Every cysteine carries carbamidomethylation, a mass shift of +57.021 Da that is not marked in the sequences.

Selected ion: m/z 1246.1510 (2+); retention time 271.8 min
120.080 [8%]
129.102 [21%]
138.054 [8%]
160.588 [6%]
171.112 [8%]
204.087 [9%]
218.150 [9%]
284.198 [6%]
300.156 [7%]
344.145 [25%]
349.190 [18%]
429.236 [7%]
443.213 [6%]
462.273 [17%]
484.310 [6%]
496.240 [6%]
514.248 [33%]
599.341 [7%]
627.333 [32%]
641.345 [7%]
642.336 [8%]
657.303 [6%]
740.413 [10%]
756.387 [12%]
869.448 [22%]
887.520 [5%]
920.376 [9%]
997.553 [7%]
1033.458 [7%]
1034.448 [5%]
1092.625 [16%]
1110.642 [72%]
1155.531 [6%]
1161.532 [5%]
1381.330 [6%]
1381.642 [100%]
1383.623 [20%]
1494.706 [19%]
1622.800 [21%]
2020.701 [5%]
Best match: AVLDDILEKIPETFNMAEIMAK
Assignment confidence: 99%
Monoisotopic mass: 2490.2750 Da
Precursor mass error: +5.0 ppm
Intensity explained: 78%
Source protein: Dynein axonemal heavy chain 17 (DNAH17, Q9UFH2)
Protein positions: 4199-4220
Taxon: Homo sapiens
Observed mass: 2490.287 Da
Fragment ions: 120.080: F immonium, 129.102: y1-H2O, 171.112: b2, 218.150: y2, 284.198: b3, 344.145: int LDD, 349.190: y3, 443.213: int VLDD, 462.273: y4, 484.310: int ILEK, 496.240: b5-H2O, 514.248: b5, 599.341: a6, 627.333: b6, 740.413: b7, 869.448: b8, 997.553: b9, 1092.625: b10-H2O, 1110.642: b10, 1155.531: y10, 1381.642: y12, 1494.706: y13, 1622.800: y14

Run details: Species: Homo sapiens. The sample: material: ejaculated spermatozoa. Digest: trypsin. The spectra were recorded with HCD fragmentation.